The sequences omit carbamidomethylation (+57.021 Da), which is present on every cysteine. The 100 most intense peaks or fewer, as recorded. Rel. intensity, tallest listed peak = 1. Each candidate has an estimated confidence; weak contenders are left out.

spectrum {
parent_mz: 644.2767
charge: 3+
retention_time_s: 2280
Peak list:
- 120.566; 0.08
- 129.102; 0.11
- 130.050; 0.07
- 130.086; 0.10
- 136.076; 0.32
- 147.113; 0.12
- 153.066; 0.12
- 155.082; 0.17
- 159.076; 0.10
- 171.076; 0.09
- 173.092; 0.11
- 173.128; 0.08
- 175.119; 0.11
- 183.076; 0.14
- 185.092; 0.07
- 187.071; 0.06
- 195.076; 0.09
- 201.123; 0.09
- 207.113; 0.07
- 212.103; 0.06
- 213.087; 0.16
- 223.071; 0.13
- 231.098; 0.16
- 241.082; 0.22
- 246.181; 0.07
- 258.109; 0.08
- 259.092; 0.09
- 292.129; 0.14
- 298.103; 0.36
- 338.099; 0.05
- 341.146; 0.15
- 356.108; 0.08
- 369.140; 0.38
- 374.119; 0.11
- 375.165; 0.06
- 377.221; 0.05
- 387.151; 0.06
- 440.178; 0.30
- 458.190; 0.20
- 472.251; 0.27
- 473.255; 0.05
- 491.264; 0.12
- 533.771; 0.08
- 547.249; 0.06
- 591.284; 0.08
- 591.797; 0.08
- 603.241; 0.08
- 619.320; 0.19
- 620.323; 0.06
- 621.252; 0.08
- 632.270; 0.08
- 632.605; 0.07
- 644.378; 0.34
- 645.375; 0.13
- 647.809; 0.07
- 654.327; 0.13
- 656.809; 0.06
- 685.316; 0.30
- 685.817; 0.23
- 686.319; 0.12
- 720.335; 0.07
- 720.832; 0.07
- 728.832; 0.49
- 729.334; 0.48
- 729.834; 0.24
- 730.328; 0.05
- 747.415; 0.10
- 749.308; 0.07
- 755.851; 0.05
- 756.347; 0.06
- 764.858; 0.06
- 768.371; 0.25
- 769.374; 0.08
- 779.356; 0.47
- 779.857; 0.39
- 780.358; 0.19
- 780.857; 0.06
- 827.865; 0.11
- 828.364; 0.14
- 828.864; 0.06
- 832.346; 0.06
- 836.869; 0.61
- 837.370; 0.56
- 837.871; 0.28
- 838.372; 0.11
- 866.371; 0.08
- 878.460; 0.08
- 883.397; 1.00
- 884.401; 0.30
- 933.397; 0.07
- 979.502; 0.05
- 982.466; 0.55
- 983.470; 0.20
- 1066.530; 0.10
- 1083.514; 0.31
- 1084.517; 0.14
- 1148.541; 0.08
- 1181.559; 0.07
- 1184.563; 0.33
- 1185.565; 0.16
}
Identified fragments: 175.119 [y1]; 472.251 [y4]; 619.320 [y5]; 747.415 [y6]; 878.460 [y7]; 979.502 [y8]; 1066.530 [y9]; 533.771 [y9++]; 1181.559 [y10]; 591.284 [y10++]; 656.809 [y11++]; 685.316 [y12++]; 728.832 [y13++]; 779.356 [y14++]; 836.869 [y15++]; 259.092 [b2]; 374.119 [b3]; 827.865 [y15-H2O++]; 241.082 [b2-H2O]; 356.108 [b3-H2O]; 130.050 [a1]; 231.098 [a2]; 473.255 [y4 isotope]; 620.323 [y5 isotope]; 685.817 [y12++ isotope]; 686.319 [y12++ 2nd isotope]; 729.334 [y13++ isotope]; 729.834 [y13++ 2nd isotope]; 779.857 [y14++ isotope]; 780.358 [y14++ 2nd isotope]; 780.857 [y14++ 3rd isotope]; 828.364 [y15-H2O++ isotope]; 828.864 [y15-H2O++ 2nd isotope]; 837.370 [y15++ isotope]; 837.871 [y15++ 2nd isotope]; 838.372 [y15++ 3rd isotope]
Candidate sequences:
1. [Acetyl]-DTDTSGMDSTMKFPAER, 0.70
2. anything else, 0.30

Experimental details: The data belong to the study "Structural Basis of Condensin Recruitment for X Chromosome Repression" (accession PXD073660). The sample comes from Caenorhabditis elegans. The sample: treatment: BS3 cross-linking; dose: 0.5 mM BS3; extract: in-gel trypsin digest of cross-linked bands. Cleaved with trypsin. MS/MS acquired on Orbitrap Ascend.